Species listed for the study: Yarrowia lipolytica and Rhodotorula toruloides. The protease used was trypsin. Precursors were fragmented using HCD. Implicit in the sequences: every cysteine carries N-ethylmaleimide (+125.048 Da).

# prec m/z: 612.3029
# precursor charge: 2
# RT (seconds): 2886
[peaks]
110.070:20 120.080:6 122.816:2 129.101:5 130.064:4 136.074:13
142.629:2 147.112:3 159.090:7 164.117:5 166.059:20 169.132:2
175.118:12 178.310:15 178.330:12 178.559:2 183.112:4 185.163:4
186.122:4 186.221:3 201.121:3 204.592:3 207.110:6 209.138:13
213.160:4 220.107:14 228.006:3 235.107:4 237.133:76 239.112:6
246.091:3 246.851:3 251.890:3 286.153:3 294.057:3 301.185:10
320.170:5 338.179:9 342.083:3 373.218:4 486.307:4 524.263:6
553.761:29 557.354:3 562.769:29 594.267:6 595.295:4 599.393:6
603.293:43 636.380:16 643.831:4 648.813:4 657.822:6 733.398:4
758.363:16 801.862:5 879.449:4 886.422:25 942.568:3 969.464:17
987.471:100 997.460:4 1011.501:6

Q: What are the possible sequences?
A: VHTQFSAMFR
Assignment confidence: 99%
Close rivals: none close

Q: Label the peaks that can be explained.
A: 175.12 is y1, 524.26 is y4, 758.36 is y6, 886.42 is y7, 987.47 is y8, 562.77 is y9^2, 237.13 is b2, 338.18 is b3, 594.27 is y5-17, 969.46 is y8-18, 553.76 is y9-18^2, 320.17 is b3-18, 595.30 is b5-18, 209.14 is a2, 603.29 is prec-18^2, 207.11 is internal-FS-28, 235.11 is internal-FS, 239.11 is internal-HT, 110.07 is imm. H, 120.08 is imm. F

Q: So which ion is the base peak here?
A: m/z 987.471 corresponds to y8, i.e. the last 8 residues (TQFSAMFR), charge 1+.

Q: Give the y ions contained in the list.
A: y1, y4, y6, y7, y8 and y9.